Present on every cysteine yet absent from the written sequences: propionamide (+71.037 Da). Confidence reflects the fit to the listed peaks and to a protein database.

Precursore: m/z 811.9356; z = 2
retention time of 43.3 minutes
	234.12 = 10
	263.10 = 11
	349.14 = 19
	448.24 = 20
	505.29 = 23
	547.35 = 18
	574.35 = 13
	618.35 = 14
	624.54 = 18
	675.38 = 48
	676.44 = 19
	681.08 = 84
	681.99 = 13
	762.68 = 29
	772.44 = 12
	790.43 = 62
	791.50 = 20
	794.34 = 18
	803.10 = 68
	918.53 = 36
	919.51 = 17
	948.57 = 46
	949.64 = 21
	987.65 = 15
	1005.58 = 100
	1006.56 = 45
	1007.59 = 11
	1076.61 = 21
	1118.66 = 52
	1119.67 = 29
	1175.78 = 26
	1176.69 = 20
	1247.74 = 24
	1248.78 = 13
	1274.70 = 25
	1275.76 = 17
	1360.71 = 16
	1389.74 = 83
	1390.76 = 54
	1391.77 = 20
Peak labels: [(234.12, "y2"), (263.10, "b2"), (349.14, "y3"), (448.24, "y4"), (505.29, "b4"), (547.35, "y5"), (618.35, "y6 or b5"), (624.54, "y12++"), (675.38, "y7"), (676.44, "y7 13C"), (681.08, "y13++"), (762.68, "y14++"), (772.44, "y8-H2O"), (790.43, "y8"), (791.50, "y8 13C"), (803.10, "precursor-H2O++"), (918.53, "y9"), (919.51, "y9 13C"), (948.57, "b8"), (949.64, "b8 13C"), (987.65, "b9-H2O or y10-H2O"), (1005.58, "y10"), (1006.56, "y10 13C"), (1076.61, "b10"), (1118.66, "y11"), (1119.67, "y11 13C"), (1175.78, "b11"), (1176.69, "b11 13C"), (1247.74, "y12"), (1248.78, "y12 13C"), (1274.70, "b12"), (1275.76, "b12 13C"), (1360.71, "y13"), (1389.74, "b13"), (1390.76, "b13 13C")]
ID: VYLELSKDGAVVDSK (confidence 0.99)
Elemental formula: C72H119N17O25; Mass error: +0.2 ppm; Explained intensity: 94%; Bonds covered: 12 of 14; Observed mass: 1621.857 Da

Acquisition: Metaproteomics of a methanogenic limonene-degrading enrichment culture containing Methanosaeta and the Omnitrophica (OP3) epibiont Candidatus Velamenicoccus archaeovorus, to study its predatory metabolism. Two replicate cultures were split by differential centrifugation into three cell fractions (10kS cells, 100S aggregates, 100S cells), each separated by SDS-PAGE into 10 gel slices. Experimental condition: run type: fraction series; organism: Methanosaeta and Candidatus Velamenicoccus archaeovorus (enrichment culture); material: cells; medium: methanogenic medium with limonene as carbon source; fraction: gel slice 02. Enzyme used for proteolysis: trypsin. The spectra come from LTQ Orbitrap Velos, and fragmentation was by CID. Fragments were measured at unit resolution, so match them within 0.5 m/z.